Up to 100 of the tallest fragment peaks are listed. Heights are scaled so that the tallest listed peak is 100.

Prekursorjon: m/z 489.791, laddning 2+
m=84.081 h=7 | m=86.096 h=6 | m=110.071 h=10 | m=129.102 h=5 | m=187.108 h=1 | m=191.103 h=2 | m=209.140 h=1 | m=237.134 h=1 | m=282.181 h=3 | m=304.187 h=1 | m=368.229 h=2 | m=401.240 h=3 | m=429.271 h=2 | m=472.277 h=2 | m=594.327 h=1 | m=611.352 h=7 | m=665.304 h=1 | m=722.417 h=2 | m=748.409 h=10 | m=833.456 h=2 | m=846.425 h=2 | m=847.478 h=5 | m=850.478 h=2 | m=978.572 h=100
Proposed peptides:
1. KQGSPIHVL 0.99
PTMs: none; Theoretical neutral mass: 977.5658 Da; Bonds covered: 5 of 8; Protein match: Angio-associated migratory cell protein (AAMP, Q13685); Location: 245-253
Fragment annotation: y3 +HVL 368.229, y7 722.417, y8 +Q 850.478, b6 611.352, b7 +H 748.409, b8 +V 847.478, y8-NH3 833.456, b6-NH3 594.327, parent 978.572, imm. K-NH3 84.081, imm. L/I 86.096, imm. H 110.071

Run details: Sample origin: Homo sapiens. Experimental condition: run type: fraction series; strain: SK-N-MC expressing HLA-A*02:01; material: cells; health: Ewing sarcoma; treatment: untreated; extract: HLA class I peptides (bb7.2 immunoprecipitation); fraction: 8. Protease digestion: not performed. Acquisition instrument: Orbitrap Fusion.